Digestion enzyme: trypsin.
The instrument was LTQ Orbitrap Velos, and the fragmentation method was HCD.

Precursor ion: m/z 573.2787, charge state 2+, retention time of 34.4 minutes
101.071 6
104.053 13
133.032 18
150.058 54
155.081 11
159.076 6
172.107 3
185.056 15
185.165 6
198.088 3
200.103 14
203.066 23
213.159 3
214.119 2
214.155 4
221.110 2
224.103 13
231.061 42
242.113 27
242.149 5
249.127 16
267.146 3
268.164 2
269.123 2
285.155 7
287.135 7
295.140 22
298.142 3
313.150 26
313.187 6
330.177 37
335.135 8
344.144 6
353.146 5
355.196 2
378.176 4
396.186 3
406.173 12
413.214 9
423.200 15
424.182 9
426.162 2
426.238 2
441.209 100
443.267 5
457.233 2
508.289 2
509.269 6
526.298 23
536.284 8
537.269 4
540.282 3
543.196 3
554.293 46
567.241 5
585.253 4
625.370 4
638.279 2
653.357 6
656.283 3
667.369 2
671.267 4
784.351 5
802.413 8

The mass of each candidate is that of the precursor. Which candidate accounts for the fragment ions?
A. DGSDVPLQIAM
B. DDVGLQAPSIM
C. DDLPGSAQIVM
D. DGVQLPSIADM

DDLPGSAQIVM, choice C.

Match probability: 99%
Interpreted peaks: 150.058 y1 | 249.127 y2 | 802.413 y8 | 231.061 b2 | 344.144 b3 | 585.253 b6 | 656.283 b7 | 784.351 b8 | 567.241 b6-H2O | 638.279 b7-H2O | 203.066 a2 | 224.103 internal-PGS-H2O | 242.113 internal-PGS | 268.164 internal-LPG | 269.123 internal-SAQ-H2O | 287.135 internal-SAQ | 313.150 internal-PGSA | 313.187 internal-AQI | 355.196 internal-LPGS | 441.209 internal-PGSAQ | 554.293 internal-PGSAQI | 101.071 immonium Q | 104.053 immonium M